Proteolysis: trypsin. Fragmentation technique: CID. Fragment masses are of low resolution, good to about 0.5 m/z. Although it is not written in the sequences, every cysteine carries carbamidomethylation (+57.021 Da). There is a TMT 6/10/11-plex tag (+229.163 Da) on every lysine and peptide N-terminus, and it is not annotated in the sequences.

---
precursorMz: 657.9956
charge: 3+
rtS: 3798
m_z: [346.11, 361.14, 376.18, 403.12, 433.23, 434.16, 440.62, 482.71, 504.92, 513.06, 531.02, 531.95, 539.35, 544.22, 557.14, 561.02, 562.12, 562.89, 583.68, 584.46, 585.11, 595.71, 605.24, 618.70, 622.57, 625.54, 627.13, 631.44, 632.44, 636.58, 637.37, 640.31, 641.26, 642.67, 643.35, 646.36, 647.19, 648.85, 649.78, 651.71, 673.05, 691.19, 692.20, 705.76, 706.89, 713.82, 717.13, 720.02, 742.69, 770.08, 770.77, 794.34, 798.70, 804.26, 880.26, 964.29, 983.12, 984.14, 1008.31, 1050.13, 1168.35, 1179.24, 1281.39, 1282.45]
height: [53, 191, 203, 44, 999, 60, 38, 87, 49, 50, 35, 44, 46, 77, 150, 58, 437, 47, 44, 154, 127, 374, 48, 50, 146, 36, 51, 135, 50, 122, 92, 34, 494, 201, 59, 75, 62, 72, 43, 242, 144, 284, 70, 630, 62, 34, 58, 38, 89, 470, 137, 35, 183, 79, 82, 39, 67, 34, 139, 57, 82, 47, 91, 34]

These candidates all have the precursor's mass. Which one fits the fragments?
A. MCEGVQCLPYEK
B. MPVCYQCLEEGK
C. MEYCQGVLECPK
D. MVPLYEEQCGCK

Pick B, MPVCYQCLEEGK. The b and y ions that match come to 5 for A, 16 for B, 2 for C and 4 for D.

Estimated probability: 0.99
Assigned peaks:
- y4 2+, 346.11
- b1, 361.14
- y1, 376.18
- y2, 433.23
- y2 isotope, 434.16
- y6 2+, 482.71
- y3-H2O, 544.22
- b3, 557.14
- y3, 562.12
- b7 2+, 584.46
- b8 2+, 641.26
- y4, 691.19
- y4 isotope, 692.20
- b9 2+, 705.76
- b4, 717.13
- b10 2+, 770.08
- b11 2+, 798.70
- y5, 804.26
- b5, 880.26
- y6, 964.29
- b6, 1008.31
- b7, 1168.35
- b8, 1281.39
- b8 isotope, 1282.45